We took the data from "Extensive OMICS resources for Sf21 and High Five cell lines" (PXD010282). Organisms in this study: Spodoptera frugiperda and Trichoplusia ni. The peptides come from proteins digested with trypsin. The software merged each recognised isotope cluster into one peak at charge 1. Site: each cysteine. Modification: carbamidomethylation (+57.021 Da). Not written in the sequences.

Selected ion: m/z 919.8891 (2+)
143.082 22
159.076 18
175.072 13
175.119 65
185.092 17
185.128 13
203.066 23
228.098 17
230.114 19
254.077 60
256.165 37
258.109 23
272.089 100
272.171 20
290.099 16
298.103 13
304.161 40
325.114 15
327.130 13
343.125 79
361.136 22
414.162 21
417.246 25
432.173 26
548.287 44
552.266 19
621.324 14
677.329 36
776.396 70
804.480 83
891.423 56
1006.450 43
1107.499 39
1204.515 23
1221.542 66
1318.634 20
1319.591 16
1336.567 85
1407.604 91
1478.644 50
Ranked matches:
1. DSSAAADNTDDVEMIER - confident
Elemental formula: C71H115N21O34S
Precursor mass error: +0.0 ppm
Share of listed intensity explained: 76%
Backbone bonds with an ion: 15 of 16
Protein: WD repeat and HMG-box DNA-binding protein 1 (LOC118272137, A0A9R0DWD0)
Protein positions: 308-324
Protein's organism: Spodoptera frugiperda
Observed mass: 1837.764 Da
Residues whose order the peaks leave open: D1-S2
Fragment annotation: 143.082 -> int AA; 159.076 -> int SA; 175.072 -> a2; 175.119 -> y1; 203.066 -> b2; 230.114 -> int SAA; 258.109 -> int AAD; 272.089 -> b3-H2O; 290.099 -> b3; 304.161 -> y2; 343.125 -> b4-H2O; 361.136 -> b4; 414.162 -> b5-H2O; 417.246 -> y3; 432.173 -> b5; 548.287 -> y4; 677.329 -> y5; 776.396 -> y6; 891.423 -> y7; 1006.450 -> y8; 1107.499 -> y9; 1204.515 -> y10-NH3; 1221.542 -> y10; 1336.567 -> y11; 1407.604 -> y12; 1478.644 -> y13